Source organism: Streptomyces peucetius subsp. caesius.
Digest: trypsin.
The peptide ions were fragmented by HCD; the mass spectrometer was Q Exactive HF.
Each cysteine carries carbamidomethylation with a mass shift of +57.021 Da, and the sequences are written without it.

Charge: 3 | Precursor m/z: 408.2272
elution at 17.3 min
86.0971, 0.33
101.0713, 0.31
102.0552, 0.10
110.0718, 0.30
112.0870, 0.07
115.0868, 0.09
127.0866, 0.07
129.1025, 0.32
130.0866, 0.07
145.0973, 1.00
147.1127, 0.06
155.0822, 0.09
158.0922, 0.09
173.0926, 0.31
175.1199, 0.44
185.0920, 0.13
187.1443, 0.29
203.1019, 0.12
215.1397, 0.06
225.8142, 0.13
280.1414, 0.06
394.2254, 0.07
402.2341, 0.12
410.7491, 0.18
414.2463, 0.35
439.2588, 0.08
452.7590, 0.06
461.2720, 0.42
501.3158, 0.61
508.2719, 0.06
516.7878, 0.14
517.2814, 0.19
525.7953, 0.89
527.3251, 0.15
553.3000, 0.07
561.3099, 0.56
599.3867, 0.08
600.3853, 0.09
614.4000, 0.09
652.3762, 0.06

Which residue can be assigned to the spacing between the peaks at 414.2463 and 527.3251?
The observed gap, 113.0788, agrees with the residue mass of leucine or isoleucine (L/I), 113.0841.

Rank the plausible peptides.
#1 TAETHRIPAAR - 0.99

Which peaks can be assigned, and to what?
y1 +R (175.1199) | y4 +PAA (414.2463) | y5 +I (527.3251) | y7^2+ +HR (410.7491) | y8^2+ +T (461.2720) | y9^2+ +E (525.7953) | y10^2+ +A (561.3099) | b2 +TA (173.0926) | y1-NH3 (158.0922) | y7-NH3^2+ (402.2341) | y8-NH3^2+ (452.7590) | y9-H2O^2+ (516.7878) | y9-NH3^2+ (517.2814) | b2-H2O (155.0822) | a2 (145.0973) | immonium L/I (86.0971) | immonium E (102.0552) | immonium H (110.0718) | immonium R-NH3 (112.0870)